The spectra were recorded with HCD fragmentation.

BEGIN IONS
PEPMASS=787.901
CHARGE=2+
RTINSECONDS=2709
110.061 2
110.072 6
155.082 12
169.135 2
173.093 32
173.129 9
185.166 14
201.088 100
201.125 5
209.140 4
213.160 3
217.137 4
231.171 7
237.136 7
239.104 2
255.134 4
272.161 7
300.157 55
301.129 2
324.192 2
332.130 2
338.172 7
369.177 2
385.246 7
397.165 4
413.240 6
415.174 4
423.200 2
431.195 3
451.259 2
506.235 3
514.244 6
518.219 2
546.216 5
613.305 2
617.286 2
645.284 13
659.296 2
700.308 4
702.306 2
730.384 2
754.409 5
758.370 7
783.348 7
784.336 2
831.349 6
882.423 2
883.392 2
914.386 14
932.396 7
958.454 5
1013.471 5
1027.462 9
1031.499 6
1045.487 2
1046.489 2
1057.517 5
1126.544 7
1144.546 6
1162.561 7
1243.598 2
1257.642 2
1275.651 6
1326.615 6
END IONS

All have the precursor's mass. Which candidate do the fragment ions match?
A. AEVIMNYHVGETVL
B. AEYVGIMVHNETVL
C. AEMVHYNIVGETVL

AEVIMNYHVGETVL, option A. The b and y ion matches total 11 for A, 3 for B and 7 for C.

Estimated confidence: 0.99
Labelled peaks:
| m/z | ion |
|---|---|
| 201.088 | b2 |
| 300.157 | b3 |
| 173.093 | a2 |
| 173.129 | int(TV-CO) |
| 231.171 | y2 |
| 1162.561 | y10 |
| 237.136 | int(HV) |
| 272.161 | a3 |
| 385.246 | a4 |
| 1275.651 | y11 |
| 1031.499 | y9 |
| 1144.546 | y10-H2O |
| 1326.615 | b12-H2O |
| 110.072 | immonium H |
| 514.244 | int(NYHV) |
| 413.240 | b4 |
| 546.216 | int(MNYH) |
| 201.125 | int(TV) |
| 754.409 | y7 |
| 958.454 | b8 |
| 1057.517 | b9 |
| 209.140 | int(HV-CO) |
| 415.174 | int(NYH) |
| 213.160 | y2-H2O |
| 301.129 | int(YH) |
| 423.200 | int(HVGE) |
| 1257.642 | y11-H2O |
| 1243.598 | b11 |